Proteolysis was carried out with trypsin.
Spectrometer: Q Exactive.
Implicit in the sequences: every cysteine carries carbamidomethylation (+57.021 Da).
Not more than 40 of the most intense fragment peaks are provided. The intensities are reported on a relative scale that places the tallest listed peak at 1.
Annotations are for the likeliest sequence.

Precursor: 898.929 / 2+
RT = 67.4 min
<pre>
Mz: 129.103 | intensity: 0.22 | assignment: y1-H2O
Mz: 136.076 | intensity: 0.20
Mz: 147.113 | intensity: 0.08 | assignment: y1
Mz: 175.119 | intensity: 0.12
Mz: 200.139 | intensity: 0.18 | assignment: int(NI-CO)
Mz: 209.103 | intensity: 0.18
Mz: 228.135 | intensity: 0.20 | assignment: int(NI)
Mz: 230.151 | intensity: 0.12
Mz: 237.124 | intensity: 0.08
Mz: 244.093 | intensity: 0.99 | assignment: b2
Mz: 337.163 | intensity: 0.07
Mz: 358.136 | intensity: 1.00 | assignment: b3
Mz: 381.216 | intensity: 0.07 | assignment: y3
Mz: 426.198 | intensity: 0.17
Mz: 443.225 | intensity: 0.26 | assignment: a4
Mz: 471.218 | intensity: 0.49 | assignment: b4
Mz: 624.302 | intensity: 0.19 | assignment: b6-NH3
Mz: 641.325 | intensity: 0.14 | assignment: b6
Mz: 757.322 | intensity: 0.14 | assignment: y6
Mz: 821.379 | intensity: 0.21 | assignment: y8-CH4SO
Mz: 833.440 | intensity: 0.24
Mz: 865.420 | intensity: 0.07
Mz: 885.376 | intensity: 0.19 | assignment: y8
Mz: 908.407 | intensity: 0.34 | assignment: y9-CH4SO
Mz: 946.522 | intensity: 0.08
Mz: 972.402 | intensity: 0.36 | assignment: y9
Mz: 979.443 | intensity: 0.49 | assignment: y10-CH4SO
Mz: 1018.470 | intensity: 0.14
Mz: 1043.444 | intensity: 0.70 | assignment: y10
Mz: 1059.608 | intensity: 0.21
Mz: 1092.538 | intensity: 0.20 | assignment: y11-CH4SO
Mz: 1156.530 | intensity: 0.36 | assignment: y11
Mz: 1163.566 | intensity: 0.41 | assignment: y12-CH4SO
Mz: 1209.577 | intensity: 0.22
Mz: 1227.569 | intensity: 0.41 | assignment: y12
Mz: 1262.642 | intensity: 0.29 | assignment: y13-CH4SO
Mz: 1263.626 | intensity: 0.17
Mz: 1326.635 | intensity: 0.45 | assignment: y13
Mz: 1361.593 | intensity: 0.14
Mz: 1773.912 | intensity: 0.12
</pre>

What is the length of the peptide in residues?
Residues: 17.

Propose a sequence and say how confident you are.
  NENIVAIASGANM(+15.99)DFSK	very strong